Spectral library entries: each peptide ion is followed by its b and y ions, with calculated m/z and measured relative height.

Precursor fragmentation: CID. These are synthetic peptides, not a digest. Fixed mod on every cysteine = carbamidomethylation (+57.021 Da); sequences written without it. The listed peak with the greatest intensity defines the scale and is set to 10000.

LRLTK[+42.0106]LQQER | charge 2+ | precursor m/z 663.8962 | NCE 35
```text
270.1924 / 1700 "b2"
304.1616 / 500 "y2"
327.7185 / 300 "b5++"
337.1850 / 100 "y5++"
383.2765 / 600 "b3"
384.2605 / 300 "b6++"
422.2378 / 300 "y6++"
432.2201 / 1300 "y3"
448.2898 / 800 "b7++"
472.7616 / 200 "y7++"
484.3242 / 800 "b4"
512.3191 / 400 "b8++"
529.3036 / 400 "y8++"
560.2787 / 2800 "y4"
576.8404 / 400 "b9++"
607.3542 / 1200 "y9++"
654.4297 / 10000 "b5"
673.3628 / 3101 "y5"
767.5138 / 3701 "b6"
843.4683 / 2900 "y6"
895.5724 / 4500 "b7"
944.5160 / 4199 "y7"
1023.6309 / 2100 "b8"
1057.6000 / 8398 "y8"
1152.6736 / 6499 "b9"
```

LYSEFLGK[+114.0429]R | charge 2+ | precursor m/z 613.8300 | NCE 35
```text
175.1190 / 200 "y1"
277.1547 / 2000 "b2"
364.1867 / 1500 "b3"
367.7190 / 700 "y5++"
417.2568 / 1300 "y2"
432.2403 / 200 "y6++"
474.2783 / 10000 "y3"
475.7563 / 4399 "y7++"
493.2293 / 600 "b4"
557.2880 / 3101 "y8++"
587.3624 / 4800 "y4"
640.2977 / 700 "b5"
734.4308 / 4700 "y5"
753.3818 / 1801 "b6"
810.4033 / 400 "b7"
863.4734 / 1899 "y6"
950.5054 / 9702 "y7"
1052.5411 / 1400 "b8"
```

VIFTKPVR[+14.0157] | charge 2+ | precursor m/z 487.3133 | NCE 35
```text
189.1346 / 400 "y1"
213.1598 / 1100 "b2"
257.1790 / 200 "y4++"
307.7029 / 200 "y5++"
360.2282 / 400 "b3"
381.2371 / 10000 "y6++"
385.2558 / 2200 "y3"
393.2496 / 200 "b7++"
437.7791 / 1500 "y7++"
461.2758 / 600 "b4"
513.3508 / 1300 "y4"
589.3708 / 100 "b5"
614.3984 / 2000 "y5"
761.4669 / 4199 "y6"
785.4920 / 300 "b7"
```

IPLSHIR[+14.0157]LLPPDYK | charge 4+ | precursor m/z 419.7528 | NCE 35
```text
211.1441 / 100 "b2"
213.1052 / 200 "y3++"
310.1761 / 3101 "y2"
353.2342 / 700 "b9+++"
385.5851 / 300 "b10+++"
411.2602 / 900 "b4"
456.2784 / 3501 "b12+++"
472.8056 / 600 "b8++"
489.2890 / 500 "y12+++"
508.3004 / 200 "y8++"
522.2559 / 10000 "y4"
529.3477 / 1200 "b9++"
564.8424 / 200 "y9++"
577.8740 / 500 "b10++"
619.3086 / 200 "y5"
676.8879 / 200 "y11++"
944.6040 / 100 "b8"
```

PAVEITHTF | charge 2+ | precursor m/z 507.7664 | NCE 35
```text
166.0863 / 800 "y1"
169.0972 / 3000 "b2"
253.1239 / 200 "y4++"
267.1339 / 1801 "y2"
268.1656 / 2600 "b3"
374.7030 / 2100 "b7++"
397.2082 / 2900 "b4"
404.1928 / 1400 "y3"
423.7214 / 300 "y7++"
425.2269 / 10000 "b8++"
459.2400 / 200 "y8++"
611.3399 / 900 "b6"
618.3246 / 3101 "y5"
747.3672 / 4800 "y6"
748.3988 / 4399 "b7"
846.4356 / 7798 "y7"
849.4465 / 800 "b8"
917.4727 / 1899 "y8"
```

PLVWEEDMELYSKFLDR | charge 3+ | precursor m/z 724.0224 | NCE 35
```text
211.1441 / 300 "b2"
310.2125 / 600 "b3"
464.7480 / 100 "y7++"
496.2918 / 300 "b4"
521.2900 / 400 "y8++"
550.2984 / 600 "y4"
625.3344 / 400 "b5"
651.3315 / 800 "y10++"
678.3933 / 400 "y5"
708.8450 / 1400 "y11++"
754.3770 / 100 "b6"
765.4254 / 600 "y6"
773.3663 / 1400 "y12++"
810.8843 / 100 "b13++"
837.8876 / 2500 "y13++"
869.4039 / 300 "b7"
884.4186 / 300 "b14++"
928.4887 / 400 "y7"
930.9273 / 9102 "y14++"
980.4615 / 10000 "y15++"
998.4741 / 500 "b16++"
1000.4445 / 300 "b8"
1037.0035 / 1600 "y16++"
1041.5728 / 200 "y8"
1129.4871 / 200 "b9"
1242.5710 / 100 "b10"
1301.6559 / 200 "y10"
```

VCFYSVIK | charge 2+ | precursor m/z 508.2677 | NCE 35
```text
260.1969 / 2500 "y2"
407.1747 / 400 "b3"
446.2973 / 400 "y4"
458.7335 / 1801 "y7++"
570.2381 / 100 "b4"
609.3607 / 1400 "y5"
756.4291 / 10000 "y6"
869.4226 / 100 "b7"
916.4597 / 1000 "y7"
```

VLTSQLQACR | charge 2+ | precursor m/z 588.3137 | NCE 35
```text
175.1190 / 488 "y1"
213.1598 / 1464 "b2"
314.2074 / 1464 "b3"
335.1496 / 3171 "y2"
388.1976 / 488 "y6++"
401.2395 / 488 "b4"
406.1867 / 5854 "y3"
431.7136 / 732 "y7++"
482.2375 / 10000 "y8++"
529.2980 / 2195 "b5"
534.2453 / 6831 "y4"
538.7795 / 1708 "y9++"
642.3821 / 2439 "b6"
647.3293 / 5854 "y5"
770.4407 / 3171 "b7"
775.3879 / 1951 "y6"
841.4778 / 1219 "b8"
862.4200 / 4146 "y7"
963.4677 / 8047 "y8"
1001.5084 / 1219 "b9"
```

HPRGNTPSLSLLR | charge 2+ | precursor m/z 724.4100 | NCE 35
```text
235.1190 / 505 "b2"
288.2030 / 101 "y2"
391.2201 / 202 "b3"
401.2871 / 202 "y3"
424.2121 / 202 "b8++"
448.2415 / 101 "b4"
480.7541 / 303 "b9++"
488.3191 / 303 "y4"
500.7929 / 101 "y9++"
524.2701 / 808 "b10++"
562.2845 / 505 "b5"
580.8122 / 1010 "b11++"
601.4032 / 303 "y5"
607.3542 / 10000 "y11++"
637.3542 / 909 "b12++"
655.8806 / 4646 "y12++"
663.3322 / 202 "b6"
688.4352 / 404 "y6"
785.4880 / 1313 "y7"
847.4169 / 202 "b8"
886.5356 / 505 "y8"
960.5010 / 404 "b9"
1000.5786 / 303 "y9"
1047.5330 / 101 "b10"
1057.6000 / 4141 "y10"
1160.6171 / 505 "b11"
1213.7012 / 303 "y11"
1273.7012 / 1718 "b12"
```

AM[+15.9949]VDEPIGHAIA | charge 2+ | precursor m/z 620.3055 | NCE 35
```text
219.0798 / 700 "b2"
318.1482 / 400 "b3"
411.2350 / 100 "y4"
433.1751 / 700 "b4"
468.2565 / 900 "y5"
483.7211 / 100 "b9++"
511.2693 / 300 "y10++"
519.2397 / 2700 "b10++"
562.2177 / 10000 "b5"
575.7817 / 10000 "b11++"
581.3406 / 200 "y6"
584.7870 / 400 "y11++"
678.3933 / 2200 "y7"
772.3546 / 800 "b7"
807.4359 / 800 "y8"
922.4629 / 1400 "y9"
966.4349 / 200 "b9"
1021.5313 / 2000 "y10"
1037.4720 / 600 "b10"
```

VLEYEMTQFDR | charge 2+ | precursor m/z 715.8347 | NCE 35
```text
213.1598 / 1368 "b2"
290.1459 / 1368 "y2"
342.2024 / 2737 "b3"
399.1842 / 105 "y6++"
437.2143 / 6001 "y3"
463.7055 / 316 "y7++"
505.2657 / 1473 "b4"
545.2371 / 421 "y8++"
565.2729 / 4946 "y4"
609.7584 / 2737 "y9++"
634.3083 / 3369 "b5"
666.3206 / 10000 "y5"
765.3488 / 3052 "b6"
797.3610 / 8213 "y6"
866.3964 / 1685 "b7"
926.4036 / 7261 "y7"
994.4550 / 3369 "b8"
1089.4669 / 8735 "y8"
1141.5234 / 1790 "b9"
1218.5095 / 7158 "y9"
1256.5504 / 1578 "b10"
1331.5936 / 105 "y10"
```

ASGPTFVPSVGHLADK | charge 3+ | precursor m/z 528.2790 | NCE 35
```text
159.0764 / 300 "b2"
414.1983 / 100 "b5"
462.2509 / 1700 "y9++"
511.7851 / 1600 "y10++"
561.2667 / 200 "b6"
585.3193 / 1100 "y11++"
635.8431 / 800 "y12++"
640.3413 / 400 "y6"
660.3351 / 200 "b7"
684.3695 / 3201 "y13++"
712.8802 / 10000 "y14++"
718.8621 / 200 "b15++"
756.3963 / 1700 "y15++"
826.4418 / 100 "y8"
923.4945 / 700 "y9"
```

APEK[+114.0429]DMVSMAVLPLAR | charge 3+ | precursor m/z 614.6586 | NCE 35
```text
228.6501 / 400 "y4++"
285.1921 / 200 "y5++"
298.1397 / 300 "b3"
359.2401 / 200 "y3"
370.2449 / 100 "y7++"
435.7651 / 300 "y8++"
443.2104 / 200 "b7++"
456.2929 / 10000 "y4"
479.2811 / 500 "y9++"
486.7264 / 200 "b8++"
528.8154 / 400 "y10++"
540.2776 / 400 "b4"
552.2466 / 1300 "b9++"
569.3770 / 4900 "y5"
587.7652 / 4600 "b10++"
594.3356 / 400 "y11++"
637.2994 / 2400 "b11++"
655.3046 / 400 "b5"
668.4454 / 4199 "y6"
693.8414 / 3701 "b12++"
739.4825 / 2100 "y7"
742.3678 / 200 "b13++"
786.3451 / 200 "b6"
798.9099 / 200 "b14++"
834.4284 / 200 "b15++"
837.4393 / 100 "y14++"
870.5229 / 300 "y8"
885.4135 / 800 "b7"
885.9657 / 200 "y15++"
957.5550 / 200 "y9"
972.4455 / 200 "b8"
1103.4860 / 200 "b9"
1174.5231 / 200 "b10"
```

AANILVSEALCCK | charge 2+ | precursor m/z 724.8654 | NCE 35
```text
257.1244 / 400 "b3"
307.1435 / 1100 "y2"
370.2085 / 1200 "b4"
467.1741 / 10000 "y3"
483.2926 / 2100 "b5"
540.2648 / 200 "y9++"
580.2582 / 4199 "y4"
582.3610 / 3501 "b6"
596.8069 / 300 "y10++"
651.2953 / 3301 "y5"
653.8283 / 1200 "y11++"
669.3930 / 1000 "b7"
689.3469 / 600 "y12++"
780.3379 / 2800 "y6"
798.4356 / 900 "b8"
867.3699 / 8198 "y7"
869.4727 / 3899 "b9"
966.4383 / 5898 "y8"
982.5568 / 6802 "b10"
1079.5223 / 3799 "y9"
1142.5874 / 1200 "b11"
1192.6064 / 200 "y10"
1302.6180 / 700 "b12"
```